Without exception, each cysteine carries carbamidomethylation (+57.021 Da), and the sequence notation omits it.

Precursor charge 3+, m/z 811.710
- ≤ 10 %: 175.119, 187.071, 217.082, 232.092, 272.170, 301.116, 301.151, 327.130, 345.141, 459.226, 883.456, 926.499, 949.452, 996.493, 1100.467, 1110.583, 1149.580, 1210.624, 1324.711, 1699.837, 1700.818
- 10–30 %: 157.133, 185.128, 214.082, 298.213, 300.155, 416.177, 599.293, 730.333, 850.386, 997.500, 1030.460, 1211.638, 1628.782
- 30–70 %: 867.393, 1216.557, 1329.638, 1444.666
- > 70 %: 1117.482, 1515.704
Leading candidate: SGSSADTQAIADIVSYHMNFYR
Match probability: 99%
Modified residues: none | Formula: C105H157N29O36S | Theoretical neutral mass: 2432.1067 Da | Matched intensity: 79% | Cleavages seen: 13 of 21 | From protein: Proteasome subunit beta (g.29147, A0A1B6EJL9) | Residues the ladder does not order: S1-S3, S4-Q8, N19-Y21
Marked peaks:
ion	m/z
y(8)+	1117.48
y(12)+	1515.70
y(9)+	1216.56
y(6)+	867.39
y(11)+	1444.67
y(10)+	1329.64
y(7)+	1030.46
y(5)+	730.33
y(13)+	1628.78
AI internal	185.13
IAD internal	300.16
y(4)+	599.29
ADTQ internal	416.18
AI-CO internal	157.13
b(3)-H2O+	214.08
DTQ-H2O internal	327.13
y(1)+	175.12
y(14)+	1699.84
y(8)-NH3+	1100.47
b(3)+	232.09
DTQ internal	345.14
AD internal	187.07
b(4)-H2O+	301.12
TQA internal	301.15
DT internal	217.08

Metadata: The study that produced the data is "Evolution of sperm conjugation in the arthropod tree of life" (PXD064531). Conditions of this sample: organism: Cuerna striata; material: spermatostyles (pooled from several males); extract: SDS-PAGE gel slice, in-gel tryptic digest; fraction: gel slice 4. Protease: trypsin. Measured on Orbitrap Fusion Lumos.